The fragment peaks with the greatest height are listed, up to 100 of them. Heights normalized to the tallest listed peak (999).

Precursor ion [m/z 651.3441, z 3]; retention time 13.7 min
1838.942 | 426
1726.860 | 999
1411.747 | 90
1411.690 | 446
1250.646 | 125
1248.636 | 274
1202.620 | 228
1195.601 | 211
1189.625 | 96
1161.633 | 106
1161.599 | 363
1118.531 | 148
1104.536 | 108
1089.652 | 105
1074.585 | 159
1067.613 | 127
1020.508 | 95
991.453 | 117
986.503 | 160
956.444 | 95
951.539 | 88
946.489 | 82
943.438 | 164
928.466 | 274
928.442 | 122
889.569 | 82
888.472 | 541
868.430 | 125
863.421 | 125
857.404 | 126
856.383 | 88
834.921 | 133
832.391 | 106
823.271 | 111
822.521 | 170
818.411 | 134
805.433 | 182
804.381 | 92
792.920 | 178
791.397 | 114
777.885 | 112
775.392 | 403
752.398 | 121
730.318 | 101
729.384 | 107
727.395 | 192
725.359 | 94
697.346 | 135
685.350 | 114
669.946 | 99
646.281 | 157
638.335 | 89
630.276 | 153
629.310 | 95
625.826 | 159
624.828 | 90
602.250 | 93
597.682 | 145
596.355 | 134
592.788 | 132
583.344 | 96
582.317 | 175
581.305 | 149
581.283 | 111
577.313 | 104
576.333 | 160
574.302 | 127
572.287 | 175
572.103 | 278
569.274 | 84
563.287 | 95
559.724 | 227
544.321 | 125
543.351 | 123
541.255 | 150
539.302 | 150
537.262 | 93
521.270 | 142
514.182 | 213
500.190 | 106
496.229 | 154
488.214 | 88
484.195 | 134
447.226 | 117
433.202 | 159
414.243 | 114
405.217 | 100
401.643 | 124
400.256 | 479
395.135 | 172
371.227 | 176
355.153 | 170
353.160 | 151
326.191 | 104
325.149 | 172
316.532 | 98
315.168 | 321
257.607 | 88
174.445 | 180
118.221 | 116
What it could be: {"ILGSGIYSSSVLHGM(+57.02)VFK": "55%", "ILGSGIYSSSVLH(+57.02)GMVFK": "15%"}
Neutral mass: 1951.010 Da
Annotated peaks (best match):
y7: 888.472
y12: 1411.690
y17: 1838.942
y6: 775.392
y10: 1161.599
y11: 1248.636
b4: 371.227
y9: 1074.585
int(LHGM(+57.02)): 496.229
y4: 581.305
y12-H2O++: 697.346
y15++: 834.921
y16++: 863.421
y14++: 791.397
y11++: 624.828
y5: 638.335

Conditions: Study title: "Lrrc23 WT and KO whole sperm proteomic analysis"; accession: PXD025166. The sample was obtained from Mus musculus. Sample details: material: sperm; genotype: wild type; extract: urea lysate, trypsin digest. Proteolysis was carried out with trypsin. Mass spectrometer used: timsTOF Pro.